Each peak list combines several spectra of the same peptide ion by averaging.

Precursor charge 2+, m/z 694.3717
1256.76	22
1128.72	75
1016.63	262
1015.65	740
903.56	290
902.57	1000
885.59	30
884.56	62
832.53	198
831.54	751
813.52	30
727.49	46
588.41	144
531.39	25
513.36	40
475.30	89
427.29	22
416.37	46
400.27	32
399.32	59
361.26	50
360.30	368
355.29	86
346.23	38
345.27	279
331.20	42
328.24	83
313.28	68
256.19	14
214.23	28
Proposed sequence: MGAILASGVLDAGGR
Match probability: 99%
Mods: none
Formula: C58H102N18O19S
Theoretical neutral mass: 1386.7289 Da
Share of listed intensity explained: 89%
Order not fixed by the main ion series: G2-I4, S7-V9, A12-R15
Annotated peaks:
y2-18 214.23
a4 345.27
b4-18 355.29
y4 360.30
y4 13C 361.26
y9(2+) 416.37
y5 475.30
y6 588.41
y8-17 727.49
y9-18 813.52
y9 831.54
y9 13C 832.53
y10-18 884.56
y10 902.57
y10 13C 903.56
y11 1015.65
y11 13C 1016.63
y14 1256.76

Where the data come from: Species of origin: Zea mays. Ion dissociation was performed by HCD. Fragments were measured at unit resolution, so match them within 0.5 m/z.